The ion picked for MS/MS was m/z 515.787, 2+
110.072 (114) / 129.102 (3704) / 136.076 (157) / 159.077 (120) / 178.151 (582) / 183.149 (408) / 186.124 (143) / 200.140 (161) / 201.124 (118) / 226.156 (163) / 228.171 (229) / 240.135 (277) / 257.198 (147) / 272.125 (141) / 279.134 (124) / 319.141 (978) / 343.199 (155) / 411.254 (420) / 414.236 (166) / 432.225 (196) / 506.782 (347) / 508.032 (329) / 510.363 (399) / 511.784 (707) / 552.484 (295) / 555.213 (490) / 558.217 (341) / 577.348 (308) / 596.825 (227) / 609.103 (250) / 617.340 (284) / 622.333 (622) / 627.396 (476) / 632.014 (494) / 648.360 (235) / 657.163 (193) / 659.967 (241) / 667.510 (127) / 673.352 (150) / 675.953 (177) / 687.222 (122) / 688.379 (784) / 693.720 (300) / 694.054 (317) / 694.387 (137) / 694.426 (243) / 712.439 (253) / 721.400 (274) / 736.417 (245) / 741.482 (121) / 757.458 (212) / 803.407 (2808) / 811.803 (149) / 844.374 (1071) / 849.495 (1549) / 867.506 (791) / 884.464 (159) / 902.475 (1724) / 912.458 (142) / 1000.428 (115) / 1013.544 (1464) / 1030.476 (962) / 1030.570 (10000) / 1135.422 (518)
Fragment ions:
y2 319.14
y3 432.23
y5 617.34
y6 688.38
y7 803.41
y8 902.48
b2 228.17
b3 343.20
b4 414.24
b7 712.44
b8 849.50
y8-18 884.46
b7-18 694.43
precursor-18^2 506.78
precursor 1030.57
imm. H 110.07
imm. Y 136.08
ID: KVDAGKLHY
Chance of being right: 0.99
Mods: none
Molecular formula: C47H75N13O13
Share of listed intensity explained: 51%
Backbone bonds with an ion: 7 of 8
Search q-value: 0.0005
Protein match: General transcription factor 3C polypeptide 1 (GTF3C1, Q12789)
Protein positions: 203-211

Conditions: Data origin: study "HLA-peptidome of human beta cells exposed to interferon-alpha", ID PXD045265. The sample originates from Homo sapiens. Sample conditions: strain: ECN90 beta-cell line; material: pancreatic beta cells; treatment: interferon-alpha; fraction: even HPLC fractions pool. A protease was not used on the sample before the peptides were measured. Mass spectrometer: Q Exactive HF.